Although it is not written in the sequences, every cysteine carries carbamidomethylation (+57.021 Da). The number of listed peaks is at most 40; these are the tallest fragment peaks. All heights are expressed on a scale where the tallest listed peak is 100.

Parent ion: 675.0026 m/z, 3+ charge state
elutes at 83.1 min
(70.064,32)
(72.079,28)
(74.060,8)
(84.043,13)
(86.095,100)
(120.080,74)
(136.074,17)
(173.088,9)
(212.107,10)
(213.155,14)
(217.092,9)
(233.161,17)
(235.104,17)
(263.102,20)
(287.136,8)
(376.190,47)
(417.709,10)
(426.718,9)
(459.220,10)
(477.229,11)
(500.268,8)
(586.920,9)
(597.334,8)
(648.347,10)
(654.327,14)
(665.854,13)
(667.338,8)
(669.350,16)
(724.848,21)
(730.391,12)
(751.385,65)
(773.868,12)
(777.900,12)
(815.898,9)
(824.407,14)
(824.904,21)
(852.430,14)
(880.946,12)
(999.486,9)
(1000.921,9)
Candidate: FDLTVGDYLFTPAGDVHR - good
Modified residues: none; Elemental formula: C93H135N23O28; Monoisotopic mass: 2021.9847 Da; Matched intensity: 71%; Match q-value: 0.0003; Source protein: DNA-damage-repair/toleration protein (L484_006170, W9QKH1); Protein positions: 251-268; Observed mass: 2021.986 Da; Order taken from the database: F1-D2, V5-L9, A13-R18
Peak annotations: 654.327 is y6, 751.385 is y7 +P, 852.430 is y8 +T, 426.718 is y8^2, 999.486 is y9 +F, 824.407 is y15^2, 880.946 is y16^2 +L, 263.102 is b2 +FD, 376.190 is b3 +L, 477.229 is b4 +T, 417.709 is y8-H2O^2, 815.898 is y15-NH3^2, 459.220 is b4-H2O, 235.104 is a2, 70.064 is immonium P, 72.079 is immonium V, 74.060 is immonium T, 86.095 is immonium L/I, 120.080 is immonium F, 136.074 is immonium Y, 824.904 is y15^2 iso1

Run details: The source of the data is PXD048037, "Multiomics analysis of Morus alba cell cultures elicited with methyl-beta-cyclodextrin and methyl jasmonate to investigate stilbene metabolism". organism=Morus alba. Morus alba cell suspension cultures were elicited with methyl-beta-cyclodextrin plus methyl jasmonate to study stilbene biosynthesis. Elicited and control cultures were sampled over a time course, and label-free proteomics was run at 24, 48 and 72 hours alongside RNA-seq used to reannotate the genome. Conditions of this sample: material: suspension culture cells; extract: total protein, phenol extraction, tryptic digest. Cleaved with trypsin. The instrument in this experiment was 6550 iFunnel Q-TOF LC/MS; ions were fragmented by CID.